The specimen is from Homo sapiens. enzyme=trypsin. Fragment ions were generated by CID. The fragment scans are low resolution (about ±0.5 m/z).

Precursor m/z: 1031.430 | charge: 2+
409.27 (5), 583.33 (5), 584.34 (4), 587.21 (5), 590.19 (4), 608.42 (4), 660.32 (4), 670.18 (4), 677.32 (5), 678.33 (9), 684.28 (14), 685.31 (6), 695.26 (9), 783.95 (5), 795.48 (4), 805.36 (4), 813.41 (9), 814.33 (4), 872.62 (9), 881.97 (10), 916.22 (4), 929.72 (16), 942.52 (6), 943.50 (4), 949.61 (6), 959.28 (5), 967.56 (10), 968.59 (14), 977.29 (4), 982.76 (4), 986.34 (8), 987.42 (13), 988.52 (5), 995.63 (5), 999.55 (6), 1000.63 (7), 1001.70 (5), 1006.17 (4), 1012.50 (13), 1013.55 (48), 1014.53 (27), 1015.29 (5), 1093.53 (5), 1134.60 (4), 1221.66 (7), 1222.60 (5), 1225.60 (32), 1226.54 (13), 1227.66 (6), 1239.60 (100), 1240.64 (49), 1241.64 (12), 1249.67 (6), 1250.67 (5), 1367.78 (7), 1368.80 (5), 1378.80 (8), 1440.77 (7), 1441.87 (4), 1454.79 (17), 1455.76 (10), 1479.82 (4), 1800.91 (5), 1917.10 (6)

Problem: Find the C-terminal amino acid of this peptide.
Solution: K = lysine.

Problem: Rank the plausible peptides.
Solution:
1. GFNC[+57.0215]ESKPEAEETC[+71.0371]FDK 90%

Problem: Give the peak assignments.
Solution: 1239.60 [y10] | 1240.64 [y10 isotope] | 1013.55 [y8] | 1014.53 [y8 isotope] | 1454.79 [y12] | 929.72 [y15++] | 684.28 [y5] | 1455.76 [y12 isotope] | 872.62 [y14++] | 813.41 [y6] | 678.33 [b6-NH3] | 695.26 [b6] | 1378.80 [b12] | 1367.78 [y11] | 685.31 [y5 isotope] | 1249.67 [b11] | 942.52 [y7] | 409.27 [y3] | 583.33 [y4] | 995.63 [y8-H2O] | 1800.91 [b15] | 677.32 [b6-H2O] | 1250.67 [b11 isotope] | 1368.80 [y11 isotope] | 814.33 [y6 isotope] | 608.42 [b5] | 943.50 [y7 isotope] | 590.19 [b5-H2O] | 805.36 [b7-H2O] | 1479.82 [b13]

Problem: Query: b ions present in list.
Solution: b5, b6, b11, b12, b13 and b15.